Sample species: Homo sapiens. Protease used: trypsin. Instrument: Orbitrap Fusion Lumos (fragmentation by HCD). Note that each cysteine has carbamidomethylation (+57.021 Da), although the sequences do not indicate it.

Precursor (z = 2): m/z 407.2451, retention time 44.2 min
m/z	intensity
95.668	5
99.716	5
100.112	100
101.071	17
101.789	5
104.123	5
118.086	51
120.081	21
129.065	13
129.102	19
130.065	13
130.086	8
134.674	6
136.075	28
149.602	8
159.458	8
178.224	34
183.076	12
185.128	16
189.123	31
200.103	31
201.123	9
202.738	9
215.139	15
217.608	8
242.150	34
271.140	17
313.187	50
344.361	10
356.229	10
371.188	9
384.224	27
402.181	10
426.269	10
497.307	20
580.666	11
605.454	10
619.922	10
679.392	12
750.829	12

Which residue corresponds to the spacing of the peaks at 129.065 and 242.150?
It works out to 113.085, which fits leucine or isoleucine (L/I) (residue mass 113.084).

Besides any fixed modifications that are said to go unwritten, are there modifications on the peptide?
Nope.

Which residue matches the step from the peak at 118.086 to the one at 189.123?
The gap comes to 71.037. The residue that fits is alanine (A), residue mass 71.037.

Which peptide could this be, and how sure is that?
GALALAQAV, 0.99

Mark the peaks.
101.071 = a2, 118.086 = y1, 129.065 = b2, 189.123 = y2, 242.150 = b3, 271.140 = internal AQA, 313.187 = b4, 371.188 = y4-NH3, 384.224 = internal ALAQ, 426.269 = b5, 497.307 = b6